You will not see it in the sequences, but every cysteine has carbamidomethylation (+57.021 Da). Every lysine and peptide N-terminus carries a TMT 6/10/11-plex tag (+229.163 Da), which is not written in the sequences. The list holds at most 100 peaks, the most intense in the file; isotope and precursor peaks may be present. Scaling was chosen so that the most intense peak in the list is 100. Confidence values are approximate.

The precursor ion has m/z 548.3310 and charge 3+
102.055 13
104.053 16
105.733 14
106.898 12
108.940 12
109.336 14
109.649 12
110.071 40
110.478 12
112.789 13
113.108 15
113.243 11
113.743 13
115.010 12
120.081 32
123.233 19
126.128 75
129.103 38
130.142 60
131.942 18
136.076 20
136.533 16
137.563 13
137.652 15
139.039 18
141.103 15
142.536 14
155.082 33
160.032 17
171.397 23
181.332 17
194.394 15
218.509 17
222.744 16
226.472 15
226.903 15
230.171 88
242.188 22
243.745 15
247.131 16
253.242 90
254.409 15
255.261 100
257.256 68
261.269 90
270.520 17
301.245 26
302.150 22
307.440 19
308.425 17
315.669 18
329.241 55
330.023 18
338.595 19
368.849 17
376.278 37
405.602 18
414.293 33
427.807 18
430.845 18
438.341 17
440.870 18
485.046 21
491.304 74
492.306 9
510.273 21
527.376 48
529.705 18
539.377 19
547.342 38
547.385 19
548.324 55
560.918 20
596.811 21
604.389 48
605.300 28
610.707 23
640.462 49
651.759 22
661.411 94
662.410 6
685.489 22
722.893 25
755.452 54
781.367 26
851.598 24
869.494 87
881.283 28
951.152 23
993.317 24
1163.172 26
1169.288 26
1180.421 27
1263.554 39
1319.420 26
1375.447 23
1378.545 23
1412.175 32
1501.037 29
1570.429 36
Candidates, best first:
* VPLSENIGLDK [very strong]
Mods: only the fixed ones; Monoisotopic mass: 1641.9707 Da; Explained intensity: 26%; Bonds covered: 8 of 10; From protein: Glutathione reductase (MGAL_10B029158, A0A8B6DU33); Protein's organism: Mytilus galloprovincialis; Precursor neutral mass: 1641.971 Da
Matched peaks:
376.28	y1
491.30	y2
604.39	y3
661.41	y4
329.24	b1
539.38	b3
755.45	b5
869.49	b6
301.25	a1
102.06	imm(E)
230.17	cleaved tag
126.13	tag reporter
130.14	tag reporter
492.31	y2+i
662.41	y4+i

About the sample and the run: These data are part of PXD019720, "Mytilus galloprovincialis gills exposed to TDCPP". Source organism: Mytilus galloprovincialis. Sample details: run type: fraction series; material: gills; mixed conditions: control, solvent control (acetone) and TDCPP 10 µg/L at 7 and 28 days; extract: high pH reversed-phase peptide fraction; fraction: fraction 5. Cleaved with trypsin. Analysis was carried out on LTQ Orbitrap Elite.